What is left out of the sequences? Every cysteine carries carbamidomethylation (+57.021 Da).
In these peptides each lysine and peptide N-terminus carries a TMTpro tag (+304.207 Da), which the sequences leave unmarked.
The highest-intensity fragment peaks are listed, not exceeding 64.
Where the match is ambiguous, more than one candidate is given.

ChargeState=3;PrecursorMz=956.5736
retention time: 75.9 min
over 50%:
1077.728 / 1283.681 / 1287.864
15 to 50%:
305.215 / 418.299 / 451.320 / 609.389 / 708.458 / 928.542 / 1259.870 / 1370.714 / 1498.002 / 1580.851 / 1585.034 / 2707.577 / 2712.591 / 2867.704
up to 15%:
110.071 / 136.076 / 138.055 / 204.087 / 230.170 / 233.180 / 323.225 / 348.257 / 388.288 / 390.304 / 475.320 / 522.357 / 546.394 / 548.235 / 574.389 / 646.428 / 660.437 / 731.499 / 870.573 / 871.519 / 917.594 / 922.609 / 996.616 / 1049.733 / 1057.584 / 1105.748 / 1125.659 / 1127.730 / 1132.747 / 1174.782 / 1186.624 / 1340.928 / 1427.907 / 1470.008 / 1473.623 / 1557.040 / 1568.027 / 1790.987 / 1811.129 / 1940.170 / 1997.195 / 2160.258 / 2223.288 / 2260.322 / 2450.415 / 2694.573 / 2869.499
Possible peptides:
1) IGVAKPLPLSPEEGYVSAK (0.99)
PTMs: only the fixed ones | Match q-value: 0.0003 | Protein's organism: Rattus norvegicus | Stretches of unproven order: P8-L9
Fragment assignments:
mz,ion
1287.864,b7
1077.728,b5
1283.681,y9
2867.704,p
609.389,y3
1585.034,b10
1580.851,y12
1498.002,b9
451.320,y1
1259.870,a7
708.458,y4
418.299,b1
928.542,y6
1370.714,y10
305.215,tag ion
522.357,y2
1470.008,a9
574.389,b3
1790.987,y14
1057.584,y7
2160.258,b15
1997.195,b14
475.320,b2
1049.733,a5
871.519,y5
390.304,a1
1811.129,b12
1174.782,b6
660.437,internal GVAK
136.076,immonium Y
1940.170,b13
1557.040,a10
1186.624,y8
2223.288,y15
546.394,a3
2450.415,y18

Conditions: In terms of species, the sample is from Rattus norvegicus. Sample conditions: material: hippocampus; time: young adult (8 weeks old at start); tmt mix: ethanol gavage and water gavage rats; fraction: 15. The proteins were cleaved with trypsin. MS used: Q Exactive HF.